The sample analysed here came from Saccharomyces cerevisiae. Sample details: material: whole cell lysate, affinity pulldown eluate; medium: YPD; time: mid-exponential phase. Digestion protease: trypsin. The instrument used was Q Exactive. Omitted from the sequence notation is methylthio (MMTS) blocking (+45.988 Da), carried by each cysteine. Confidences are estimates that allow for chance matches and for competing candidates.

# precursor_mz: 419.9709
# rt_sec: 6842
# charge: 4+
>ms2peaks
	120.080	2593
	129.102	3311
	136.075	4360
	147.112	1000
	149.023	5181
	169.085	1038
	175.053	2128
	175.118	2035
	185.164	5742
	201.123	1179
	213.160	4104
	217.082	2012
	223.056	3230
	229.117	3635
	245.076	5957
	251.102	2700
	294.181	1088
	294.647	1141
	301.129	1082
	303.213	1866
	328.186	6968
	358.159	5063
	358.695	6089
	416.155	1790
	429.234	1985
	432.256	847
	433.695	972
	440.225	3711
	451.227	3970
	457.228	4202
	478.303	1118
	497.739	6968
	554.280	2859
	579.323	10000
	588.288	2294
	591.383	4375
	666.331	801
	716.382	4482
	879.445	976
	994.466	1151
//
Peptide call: VLDELLDYHFERK
Est. probability: 0.99
Modified residues: none | Mass error: -1.5 ppm | Matched intensity: 75% | Bonds covered: 11 of 12 | Precursor neutral mass: 1675.854 Da | Order not fixed by the main ion series: V1-L2
Matched peaks: 147.112 [y1 +K]; 303.213 [y2 +R]; 432.256 [y3 +E]; 579.323 [y4 +F]; 716.382 [y5 +H]; 358.695 [y5^2+]; 879.445 [y6 +Y]; 440.225 [y6^2+]; 994.466 [y7 +D]; 497.739 [y7^2+]; 554.280 [y8^2+ +L]; 213.160 [b2 +VL]; 328.186 [b3 +D]; 457.228 [b4 +E]; 129.102 [y1-H2O]; 185.164 [a2]; 429.234 [a4]; 201.123 [int. LD-CO]; 217.082 [int. DE-CO]; 229.117 [int. LD]; 245.076 [int. DE]; 301.129 [int. YH]; 358.159 [int. LDE]; 416.155 [int. DYH]; 120.080 [Imm-F]; 136.075 [Imm-Y]